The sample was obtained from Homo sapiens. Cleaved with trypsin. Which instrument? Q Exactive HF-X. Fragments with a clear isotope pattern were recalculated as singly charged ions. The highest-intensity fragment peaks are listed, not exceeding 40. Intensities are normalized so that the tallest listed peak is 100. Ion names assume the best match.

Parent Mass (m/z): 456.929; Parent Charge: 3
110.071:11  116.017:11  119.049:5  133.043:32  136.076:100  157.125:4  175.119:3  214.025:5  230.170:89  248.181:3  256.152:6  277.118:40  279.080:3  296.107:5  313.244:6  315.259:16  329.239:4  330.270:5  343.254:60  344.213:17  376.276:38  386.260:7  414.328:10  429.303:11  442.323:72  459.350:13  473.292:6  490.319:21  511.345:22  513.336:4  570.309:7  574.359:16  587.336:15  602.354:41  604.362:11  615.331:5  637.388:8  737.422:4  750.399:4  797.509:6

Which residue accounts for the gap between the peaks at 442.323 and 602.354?
The spacing comes out at 160.031. That corresponds to cysteine (C) with carbamidomethylation, residue mass 160.031.

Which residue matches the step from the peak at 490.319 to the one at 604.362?
Measured gap 114.043 versus residue mass 114.043: a match to asparagine (N).

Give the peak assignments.
imm. C(cam)	133.043
imm. Y	136.076
intact tag	230.170
a1	315.259
b1	343.254
y1	376.276
a2	414.328
b2	442.323
y2-NH3	473.292
y2	490.319
a3	574.359
y3-NH3	587.336
b3	602.354
y3	604.362
y4-NH3	750.399

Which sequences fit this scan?
[TMT6plex]-LVC[Carbamidomethyl]YNNK[TMT6plex]
Reliability: 99%

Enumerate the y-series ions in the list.
y1, y2 and y3.

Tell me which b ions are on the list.
b1, b2 and b3.

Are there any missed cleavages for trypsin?
There are none.

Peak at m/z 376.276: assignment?
m/z 376.276 represents y1, namely the last residue (K), charge 1+.